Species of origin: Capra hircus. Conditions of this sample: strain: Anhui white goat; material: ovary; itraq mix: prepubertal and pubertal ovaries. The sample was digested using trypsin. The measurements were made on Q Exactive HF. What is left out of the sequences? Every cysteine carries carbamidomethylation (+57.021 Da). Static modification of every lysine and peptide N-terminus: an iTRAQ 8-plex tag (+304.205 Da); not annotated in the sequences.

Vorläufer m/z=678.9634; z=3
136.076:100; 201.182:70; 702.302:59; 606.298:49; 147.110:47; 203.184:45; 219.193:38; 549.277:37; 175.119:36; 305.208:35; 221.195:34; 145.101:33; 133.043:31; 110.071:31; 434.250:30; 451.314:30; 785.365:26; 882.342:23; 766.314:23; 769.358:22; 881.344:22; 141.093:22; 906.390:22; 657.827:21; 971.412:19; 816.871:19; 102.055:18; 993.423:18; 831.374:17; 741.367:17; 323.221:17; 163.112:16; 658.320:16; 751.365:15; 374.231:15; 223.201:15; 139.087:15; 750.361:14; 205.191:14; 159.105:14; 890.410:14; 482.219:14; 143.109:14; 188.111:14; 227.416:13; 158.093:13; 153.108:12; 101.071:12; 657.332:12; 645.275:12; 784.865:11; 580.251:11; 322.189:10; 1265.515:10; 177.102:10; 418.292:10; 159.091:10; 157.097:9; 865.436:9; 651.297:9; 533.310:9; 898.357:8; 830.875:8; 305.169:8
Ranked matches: {"EDGYSDASGFGYCFR": "99%"}
PTMs: only the fixed ones | Molecular formula: C82[13C]7H123N22[15N]O30S | Precursor error: -2.4 ppm | Share of listed intensity explained: 40% | Bonds covered: 12 of 14 | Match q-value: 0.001 | Measured neutral mass: 2033.868 Da | Order taken from the database: S5-D6, G9-F10
Assignments:
mz,ion
102.055,immonium E
133.043,immonium C(cam)
136.076,immonium Y
158.093,y1-NH3
175.119,y1
305.208,tag ion
322.189,y2
434.250,b1
482.219,y3
549.277,b2
606.298,b3
645.275,y4
702.302,y5
741.367,a4
751.365,b4-H2O
769.358,b4
906.390,y7
971.412,b6
993.423,y8